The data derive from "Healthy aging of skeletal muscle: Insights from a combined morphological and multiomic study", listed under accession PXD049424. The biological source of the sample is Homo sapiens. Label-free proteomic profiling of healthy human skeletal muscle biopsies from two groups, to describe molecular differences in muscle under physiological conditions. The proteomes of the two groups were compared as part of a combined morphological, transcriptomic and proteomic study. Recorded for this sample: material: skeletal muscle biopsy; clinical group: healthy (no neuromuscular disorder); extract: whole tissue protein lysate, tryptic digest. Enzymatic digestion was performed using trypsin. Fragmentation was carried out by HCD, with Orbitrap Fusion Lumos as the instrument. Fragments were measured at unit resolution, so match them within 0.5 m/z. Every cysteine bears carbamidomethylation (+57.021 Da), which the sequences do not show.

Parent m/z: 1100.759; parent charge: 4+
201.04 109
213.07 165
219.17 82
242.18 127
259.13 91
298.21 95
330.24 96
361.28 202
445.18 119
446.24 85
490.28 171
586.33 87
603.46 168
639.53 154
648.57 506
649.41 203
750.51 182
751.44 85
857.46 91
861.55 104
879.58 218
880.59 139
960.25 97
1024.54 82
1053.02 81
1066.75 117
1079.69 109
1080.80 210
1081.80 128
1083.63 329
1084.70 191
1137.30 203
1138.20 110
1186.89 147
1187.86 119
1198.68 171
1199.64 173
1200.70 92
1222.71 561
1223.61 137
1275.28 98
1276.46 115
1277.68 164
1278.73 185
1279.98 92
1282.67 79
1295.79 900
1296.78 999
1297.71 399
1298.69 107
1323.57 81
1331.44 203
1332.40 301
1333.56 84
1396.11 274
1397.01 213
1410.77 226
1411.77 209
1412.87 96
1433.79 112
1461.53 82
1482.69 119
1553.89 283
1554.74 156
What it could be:
#1 LKPESMYETWEDD[Dehydrated]MDGIHIVAFAEEADPDGFEFLETLK, probability 10%
#2 LKPESMYETWED[Dehydrated]DMDGIHIVAFAEEADPDGFEFLETLK, probability 10%
#3 LKPESMYETWEDDMD[Dehydrated]GIHIVAFAEEADPDGFEFLETLK, probability 5%
#4 none of these, probability 75%
Observed mass: 4399.007 Da
Peak identities, taking the likeliest candidate:
y3+	361.28
y4+	490.28
y5+	603.46
y6+	750.51
y7+	879.58
y9+	1083.63
y10+	1198.68
y11++	648.57
y12+	1410.77
y24++	1332.40
y33+++	1282.67
b9+	1079.69
b18++	1080.80
b19++	1137.30
b20++	1186.89
b23++	1331.44
b24++	1396.11
y7-H2O+	861.55
y11-H2O+	1277.68
y11-NH3+	1278.73
b2+ or y2-H2O+	242.18
y11+ or b22++	1295.79
y6+ M+1	751.44
y7+ M+1	880.59
y9+ M+1	1084.70
y12+ M+1	1411.77